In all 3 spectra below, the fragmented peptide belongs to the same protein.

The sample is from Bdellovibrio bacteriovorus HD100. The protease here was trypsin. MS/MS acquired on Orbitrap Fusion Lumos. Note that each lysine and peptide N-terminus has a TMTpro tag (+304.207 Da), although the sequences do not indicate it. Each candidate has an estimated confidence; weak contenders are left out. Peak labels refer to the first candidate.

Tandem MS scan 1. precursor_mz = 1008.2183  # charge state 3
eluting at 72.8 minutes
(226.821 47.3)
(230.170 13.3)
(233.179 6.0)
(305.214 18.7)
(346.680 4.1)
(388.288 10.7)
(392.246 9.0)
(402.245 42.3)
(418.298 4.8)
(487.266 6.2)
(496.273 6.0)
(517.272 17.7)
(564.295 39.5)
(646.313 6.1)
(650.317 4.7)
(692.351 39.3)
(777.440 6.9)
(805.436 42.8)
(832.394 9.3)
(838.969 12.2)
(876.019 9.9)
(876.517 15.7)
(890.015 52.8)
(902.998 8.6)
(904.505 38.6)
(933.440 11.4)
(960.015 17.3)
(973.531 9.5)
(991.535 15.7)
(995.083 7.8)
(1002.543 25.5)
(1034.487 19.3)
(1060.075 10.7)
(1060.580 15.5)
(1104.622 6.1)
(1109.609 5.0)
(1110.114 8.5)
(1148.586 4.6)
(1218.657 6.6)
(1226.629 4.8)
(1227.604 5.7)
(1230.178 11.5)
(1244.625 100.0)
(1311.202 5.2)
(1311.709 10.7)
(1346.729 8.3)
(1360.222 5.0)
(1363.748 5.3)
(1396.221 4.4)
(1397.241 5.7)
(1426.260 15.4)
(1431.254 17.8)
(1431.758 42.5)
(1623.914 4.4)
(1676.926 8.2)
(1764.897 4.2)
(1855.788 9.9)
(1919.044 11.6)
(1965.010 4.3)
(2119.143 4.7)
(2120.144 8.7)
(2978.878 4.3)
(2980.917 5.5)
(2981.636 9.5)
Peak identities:
- 305.21: tag ion
- 392.25: b1
- 402.25: y3
- 517.27: y4
- 564.30: b3
- 646.31: y5
- 692.35: b4
- 777.44: a5
- 805.44: b5
- 832.39: y6
- 838.97: y11^2+
- 890.02: b11^2+
- 903.00: y12^2+
- 904.51: b6
- 933.44: y7
- 960.02: y13^2+
- 973.53: b7-18
- 991.54: b7
- 995.08: b13^2+
- 1002.54: prec-17^3+
- 1034.49: y8
- 1060.08: y15^2+
- 1060.58: y15^2+ 13C
- 1104.62: b8
- 1109.61: y16^2+
- 1110.11: y16^2+ 13C
- 1218.66: b9
- 1227.60: y10-17
- 1230.18: y18^2+
- 1244.63: y10
- 1311.20: b18^2+
- 1311.71: b18^2+ 13C
- 1346.73: b10
- 1676.93: y11
- 2119.14: y15
- 2120.14: y15 13C
Proposed peptide: SGDQIVSINQKPITTWEDVQR
Assignment confidence: 0.99
Other contenders: none in contention

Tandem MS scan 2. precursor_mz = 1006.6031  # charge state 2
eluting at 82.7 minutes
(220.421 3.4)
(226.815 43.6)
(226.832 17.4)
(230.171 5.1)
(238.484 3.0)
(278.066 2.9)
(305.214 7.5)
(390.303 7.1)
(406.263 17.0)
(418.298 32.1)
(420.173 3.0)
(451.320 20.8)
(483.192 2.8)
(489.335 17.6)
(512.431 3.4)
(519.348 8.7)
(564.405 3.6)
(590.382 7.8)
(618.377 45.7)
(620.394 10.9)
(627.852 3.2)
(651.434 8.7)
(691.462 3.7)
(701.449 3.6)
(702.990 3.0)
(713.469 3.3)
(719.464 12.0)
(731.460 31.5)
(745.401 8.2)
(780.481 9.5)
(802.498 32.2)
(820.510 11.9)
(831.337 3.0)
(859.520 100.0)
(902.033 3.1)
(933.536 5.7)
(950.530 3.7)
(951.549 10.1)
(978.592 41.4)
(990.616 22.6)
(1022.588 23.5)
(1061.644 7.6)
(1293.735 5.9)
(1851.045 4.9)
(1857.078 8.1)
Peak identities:
- 305.21: tag ion
- 406.26: b1
- 451.32: y1
- 519.35: b2
- 564.41: y2
- 620.39: b3
- 651.43: y3
- 701.45: b4-18
- 719.46: b4
- 780.48: y4
- 802.50: b5-18
- 820.51: b5
- 933.54: b6-18
- 951.55: b6
- 990.62: y6
- 1022.59: b7
- 1061.64: y7
- 1293.74: y9
Proposed peptide: TITVTMAPIESIK
Assignment confidence: 0.99
Other contenders: none in contention

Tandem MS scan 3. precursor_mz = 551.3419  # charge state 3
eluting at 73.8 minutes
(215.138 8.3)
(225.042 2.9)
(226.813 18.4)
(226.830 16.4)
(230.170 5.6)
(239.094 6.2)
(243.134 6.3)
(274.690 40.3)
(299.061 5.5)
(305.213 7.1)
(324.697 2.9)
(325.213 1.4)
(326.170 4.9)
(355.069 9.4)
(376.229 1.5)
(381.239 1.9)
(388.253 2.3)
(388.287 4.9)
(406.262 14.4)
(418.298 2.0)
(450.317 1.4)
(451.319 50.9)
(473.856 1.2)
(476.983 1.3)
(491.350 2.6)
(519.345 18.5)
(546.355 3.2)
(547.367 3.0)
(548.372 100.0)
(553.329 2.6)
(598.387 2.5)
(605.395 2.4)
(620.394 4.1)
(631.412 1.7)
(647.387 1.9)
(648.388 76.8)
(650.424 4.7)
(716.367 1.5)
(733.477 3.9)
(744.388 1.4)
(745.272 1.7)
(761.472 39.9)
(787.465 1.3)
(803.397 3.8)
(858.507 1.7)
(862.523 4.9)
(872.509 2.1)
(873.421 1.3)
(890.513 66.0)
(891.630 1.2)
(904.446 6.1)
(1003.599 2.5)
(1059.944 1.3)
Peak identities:
- 215.14: int IT
- 243.13: int IE
- 274.69: y2^2+
- 305.21: tag ion
- 325.21: y3^2+
- 406.26: b1
- 451.32: y1
- 491.35: a2
- 519.35: b2
- 548.37: y2
- 620.39: a3
- 631.41: y3-18
- 648.39: b3
- 733.48: a4
- 761.47: b4
- 862.52: a5
- 872.51: b5-18
- 890.51: b5
- 1003.60: b6
Proposed peptide: TIELEITPK
Assignment confidence: 0.99
Other contenders: none in contention

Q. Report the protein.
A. Hypothetical zinc metalloprotease (Bd3787, Q6MGY2).

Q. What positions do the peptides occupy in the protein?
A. SGDQIVSINQKPITTWEDVQR (153-173), TITVTMAPIESIK (296-308), TIELEITPK (381-389).

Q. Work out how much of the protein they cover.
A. 8% coverage, from 43 of 557 residues.